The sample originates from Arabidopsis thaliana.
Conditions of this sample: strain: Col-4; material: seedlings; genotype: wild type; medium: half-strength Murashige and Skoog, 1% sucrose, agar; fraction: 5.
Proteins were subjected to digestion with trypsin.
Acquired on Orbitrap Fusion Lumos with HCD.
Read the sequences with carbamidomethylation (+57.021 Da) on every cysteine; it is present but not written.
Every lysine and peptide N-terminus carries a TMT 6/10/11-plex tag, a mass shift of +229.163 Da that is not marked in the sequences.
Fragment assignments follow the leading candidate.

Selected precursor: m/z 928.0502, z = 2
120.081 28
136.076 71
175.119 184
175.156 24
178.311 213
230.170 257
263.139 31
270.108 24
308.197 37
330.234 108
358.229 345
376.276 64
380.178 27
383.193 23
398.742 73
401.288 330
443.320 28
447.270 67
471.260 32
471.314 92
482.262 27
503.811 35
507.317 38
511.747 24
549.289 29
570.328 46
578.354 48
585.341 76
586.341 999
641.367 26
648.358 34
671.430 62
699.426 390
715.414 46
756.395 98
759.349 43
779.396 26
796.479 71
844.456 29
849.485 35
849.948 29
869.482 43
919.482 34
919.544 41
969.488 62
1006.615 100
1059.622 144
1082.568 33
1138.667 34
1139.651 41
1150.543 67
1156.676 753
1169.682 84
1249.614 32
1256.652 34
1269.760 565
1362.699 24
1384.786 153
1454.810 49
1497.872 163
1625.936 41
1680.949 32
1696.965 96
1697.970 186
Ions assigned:
175.119  y1 +R
401.288  y3 +LI
849.485  y7
1059.622  y9 +PL
1156.676  y10 +P
1269.760  y11 +L
1384.786  y12 +D
1497.872  y13 +L
358.229  b1 +Q
471.314  b2 +L
586.341  b3 +D
699.426  b4 +L
796.479  b5 +P
1006.615  b7 +PL
1169.682  b8 +Y
1454.810  b11 +VAD
570.328  y5-NH3
1138.667  y10-H2O
1139.651  y10-NH3
330.234  a1
443.320  a2
671.430  a4
919.544  prec-NH3(2+)
263.139  int(YV)
308.197  int(LPP)
471.260  int(PPLY)
641.367  int(PPLYVA)
136.076  imm. Y
230.170  intact tag
Possible peptides:
1. QLDLPPLYVADLIR (almost certain)
PTMs: only the fixed ones; Chemical formula: C84[13C]4H144N19[15N]O23; Theoretical neutral mass: 1854.0818 Da; Matched intensity: 74%; Backbone bonds with an ion: 9 of 13; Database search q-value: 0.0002; Precursor neutral mass: 1854.086 Da